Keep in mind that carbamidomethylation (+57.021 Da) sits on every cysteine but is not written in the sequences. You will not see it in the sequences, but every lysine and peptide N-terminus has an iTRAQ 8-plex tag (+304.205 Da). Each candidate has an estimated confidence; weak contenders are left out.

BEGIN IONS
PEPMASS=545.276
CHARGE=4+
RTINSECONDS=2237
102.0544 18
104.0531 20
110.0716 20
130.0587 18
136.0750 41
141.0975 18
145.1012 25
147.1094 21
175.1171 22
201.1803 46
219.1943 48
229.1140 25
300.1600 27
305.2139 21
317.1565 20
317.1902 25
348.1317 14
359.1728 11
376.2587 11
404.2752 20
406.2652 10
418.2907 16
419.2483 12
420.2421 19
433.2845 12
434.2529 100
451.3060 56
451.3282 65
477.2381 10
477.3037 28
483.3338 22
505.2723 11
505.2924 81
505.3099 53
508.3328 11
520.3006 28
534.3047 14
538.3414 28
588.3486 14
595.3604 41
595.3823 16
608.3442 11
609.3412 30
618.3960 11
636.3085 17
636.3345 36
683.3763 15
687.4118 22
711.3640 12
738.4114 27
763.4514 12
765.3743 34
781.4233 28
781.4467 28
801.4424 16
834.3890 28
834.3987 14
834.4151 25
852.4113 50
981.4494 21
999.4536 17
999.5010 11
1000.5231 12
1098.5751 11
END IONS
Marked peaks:
451.3282: y1 +K
538.3414: y2 +S
595.3823: y3 +G
781.4467: y5 +GE
434.2529: b1 +E
505.2924: b2 +A
636.3345: b3 +M
765.3743: b4 +E
852.4113: b5 +S
999.4536: b6 +F
1098.5751: b7 +V
763.4514: y5-H2O
834.3987: b5-H2O
981.4494: b6-H2O
406.2652: a1
477.3037: a2
608.3442: a3
300.1600: internal-VEA
102.0544: imm(E)
104.0531: imm(M)
305.2139: intact tag
Candidates:
- EAMESFVEAVGEGSK [0.99]
Molecular formula: C80[13C]14H152N22[15N]2O32S
Theoretical neutral mass: 2177.1136 Da
Intensity explained: 40%
Cleavages seen: 11 of 14
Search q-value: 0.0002
Neutral mass: 2177.075 Da

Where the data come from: Origin (species): Arachis hypogaea. Sample conditions: run type: fraction series; material: shell; extract: high-pH reversed-phase peptide fraction; itraq channels: mixed treatment conditions. The proteins underwent trypsin digestion. Instrument = TripleTOF 5600.